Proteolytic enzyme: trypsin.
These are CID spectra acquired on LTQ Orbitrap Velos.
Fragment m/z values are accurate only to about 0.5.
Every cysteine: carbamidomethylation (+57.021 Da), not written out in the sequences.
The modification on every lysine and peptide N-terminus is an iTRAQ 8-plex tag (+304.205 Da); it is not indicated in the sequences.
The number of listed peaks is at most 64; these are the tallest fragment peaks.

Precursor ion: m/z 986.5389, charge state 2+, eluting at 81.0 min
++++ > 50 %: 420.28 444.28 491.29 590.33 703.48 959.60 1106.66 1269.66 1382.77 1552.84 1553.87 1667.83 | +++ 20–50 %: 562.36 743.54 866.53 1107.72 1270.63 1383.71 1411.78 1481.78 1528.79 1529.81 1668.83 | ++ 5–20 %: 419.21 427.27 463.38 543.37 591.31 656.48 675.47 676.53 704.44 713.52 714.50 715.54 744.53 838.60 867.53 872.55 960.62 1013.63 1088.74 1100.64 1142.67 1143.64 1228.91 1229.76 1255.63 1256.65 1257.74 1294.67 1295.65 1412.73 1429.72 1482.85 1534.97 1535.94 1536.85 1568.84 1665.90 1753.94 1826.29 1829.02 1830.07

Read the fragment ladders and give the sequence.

The precursor's neutral mass is 1971.063 Da, given m/z 986.5389 and charge 2+.

The y series is read from the C-terminus and starts from water plus a proton (19.018):
y? 444.28: +425.26 = residues not identified by this step
y? 543.37: +99.09 = V
y? 656.48: +113.11 = L/I
y? 743.54: +87.06 = S
y? 872.55: +129.01 = E
y? 959.60: +87.05 = S
y? 1106.66: +147.06 = F
y? 1269.66: +163.00 = Y
y? 1382.77: +113.11 = L/I
y? 1481.78: +99.01 = V
y? 1552.84: +71.06 = A
From the last y ion to the whole peptide (MH+): 419.23 = D with the terminal +304.21

Series: b; read from: N-terminus; start: a proton (1.007):
b1 420.28: +419.27 = D with the terminal +304.21
b2 491.29: +71.01 = A
b3 590.33: +99.04 = V
b4 703.48: +113.15 = L/I
b5 866.53: +163.05 = Y
b6 1013.63: +147.10 = F
b7 1100.64: +87.01 = S
b8 1229.76: +129.12 = E
b10 1429.72: +199.96 = a mass that would fit A + E, or L/I + S, or T + V
b11 1528.79: +99.07 = V
What remains between the final b ion and the whole peptide (MH+, less water)? 425.27 = residues not identified by this step

What the steps support is DAVLYFSESLV(425.26 Da); they leave the rest open. L is written for L/I.

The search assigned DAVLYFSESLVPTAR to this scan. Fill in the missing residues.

Gap 425.26 -> PTAR (425.239)
Calculated mass 1971.062 Da; observed 1971.063 Da.

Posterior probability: 0.99
Annotation: y11 (1269.66), b1 (420.28), y12 (1382.77), y10 (1106.66), y14 (1552.84), b3 (590.33), b2 (491.29), b4 (703.48), y14 isotope (1553.87), y9 (959.60), y4 (444.28), b5 (866.53), y12 isotope (1383.71), b11 (1528.79), y7 (743.54), y11 isotope (1270.63), y10 isotope (1107.72), y13 (1481.78), a3 (562.36), b11 isotope (1529.81), b10-H2O (1411.78), b6 (1013.63), y9 isotope (960.62), b8 (1229.76), y13 isotope (1482.85), y5 (543.37), b4 isotope (704.44), y8 (872.55), a5 (838.60), b10-H2O isotope (1412.73), y4-NH3 (427.27), b5 isotope (867.53), b3 isotope (591.31), b7 (1100.64), b10 (1429.72), a2 (463.38), a4 (675.47), y7 isotope (744.53), y6 (656.48)